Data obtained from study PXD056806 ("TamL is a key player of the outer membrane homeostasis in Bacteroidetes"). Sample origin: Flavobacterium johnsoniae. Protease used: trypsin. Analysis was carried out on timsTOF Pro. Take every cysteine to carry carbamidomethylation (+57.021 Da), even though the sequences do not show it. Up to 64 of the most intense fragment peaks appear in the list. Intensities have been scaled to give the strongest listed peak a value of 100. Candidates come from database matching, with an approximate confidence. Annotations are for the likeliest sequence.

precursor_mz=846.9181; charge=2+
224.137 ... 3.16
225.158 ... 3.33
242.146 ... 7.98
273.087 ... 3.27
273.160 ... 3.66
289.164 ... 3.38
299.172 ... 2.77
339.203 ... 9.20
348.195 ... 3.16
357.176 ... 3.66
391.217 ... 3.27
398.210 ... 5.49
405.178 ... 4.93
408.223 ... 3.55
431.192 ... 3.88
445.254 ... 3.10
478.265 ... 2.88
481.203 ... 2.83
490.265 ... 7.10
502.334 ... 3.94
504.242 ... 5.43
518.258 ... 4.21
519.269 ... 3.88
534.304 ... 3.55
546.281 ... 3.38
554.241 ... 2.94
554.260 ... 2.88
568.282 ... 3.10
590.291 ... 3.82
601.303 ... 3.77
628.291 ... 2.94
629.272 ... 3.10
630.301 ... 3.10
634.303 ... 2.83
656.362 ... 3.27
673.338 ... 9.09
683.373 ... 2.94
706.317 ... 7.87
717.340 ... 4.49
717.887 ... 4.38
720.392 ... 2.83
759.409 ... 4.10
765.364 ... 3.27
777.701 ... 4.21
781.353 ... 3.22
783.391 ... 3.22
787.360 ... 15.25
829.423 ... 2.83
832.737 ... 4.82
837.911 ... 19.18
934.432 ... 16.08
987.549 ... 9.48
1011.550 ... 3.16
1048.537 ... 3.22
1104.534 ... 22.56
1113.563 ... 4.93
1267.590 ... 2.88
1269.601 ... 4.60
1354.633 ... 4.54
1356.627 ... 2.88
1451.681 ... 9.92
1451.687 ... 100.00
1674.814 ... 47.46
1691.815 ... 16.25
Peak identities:
y13	1451.687
y10	1104.534
prec-H2O^2	837.911
y8	934.432
y7	787.360
b3	339.203
b2	242.146
internal PSYG	405.178
y12	1354.633
y13-H2O^2	717.340
internal PSYGL	518.258
b7	759.409
y5	601.303
b4-H2O	408.223
b2-H2O	224.137
y11	1267.590
y11^2	634.303
Peptide candidates:
#1 QLPSYGLFDAGFSYK, 0.99
PTMs: none
Share of listed intensity explained: 48%
Bond coverage: 7 of 14
Taxon: Flavobacterium johnsoniae
Cleavage: one end was not made by the enzyme
Stretches of unproven order: Q1-L2, G6-L7, D9-A10, G11-K15